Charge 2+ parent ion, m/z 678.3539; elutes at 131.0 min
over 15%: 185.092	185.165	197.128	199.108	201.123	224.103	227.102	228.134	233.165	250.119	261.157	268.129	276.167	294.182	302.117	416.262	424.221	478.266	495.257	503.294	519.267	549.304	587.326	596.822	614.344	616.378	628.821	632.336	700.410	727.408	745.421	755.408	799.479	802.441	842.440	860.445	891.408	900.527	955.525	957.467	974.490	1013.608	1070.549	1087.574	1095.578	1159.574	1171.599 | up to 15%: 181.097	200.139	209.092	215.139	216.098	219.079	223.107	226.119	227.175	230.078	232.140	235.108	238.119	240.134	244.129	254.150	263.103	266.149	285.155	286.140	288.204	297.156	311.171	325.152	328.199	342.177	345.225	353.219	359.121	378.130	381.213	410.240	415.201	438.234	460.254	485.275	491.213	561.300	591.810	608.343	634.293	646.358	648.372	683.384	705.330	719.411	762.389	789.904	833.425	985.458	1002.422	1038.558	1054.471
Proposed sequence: VPGM[Oxidation]LSFLAYNK
Reliability: 0.99
Runners-up: none found
Modified residues: oxidation on M4
Molecular formula: C63H98N14O17S
Monoisotopic mass: 1354.6955 Da
Error: -1.7 ppm
Backbone bonds with an ion: 10 of 11
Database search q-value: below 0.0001
Protein match: Cytochrome d ubiquinol oxidase, subunit I (cydA, Q8KBG9)
Position in protein: 287-298
Protein's organism: Chlorobaculum tepidum
Fragment matches:
197.128,b2
244.129,y2-NH3
254.150,b3
261.157,y2
424.221,y3
478.266,y8^2+
495.257,y4
596.822,y11-CH4SO^2+
608.343,y5
628.821,y11^2+
646.358,precursor-CH4SO^2+
755.408,y6
842.440,y7
955.525,y8
1038.558,y9-CH4SO
1095.578,y10-CH4SO
1159.574,y10
Another precursor seems to contribute: GLGNITVLNLQGR [z=2] - b3 228.134, y2 232.140, b4 342.177, y5 587.326, y6 700.410, y7 799.479, y8 900.527, y9 1013.608

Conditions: Taxonomy: Chlorobaculum tepidum TLS. The sample: material: whole cell lysate; time: 40 hours post incubation. Digestion: trypsin. Note that fragmentation was by HCD.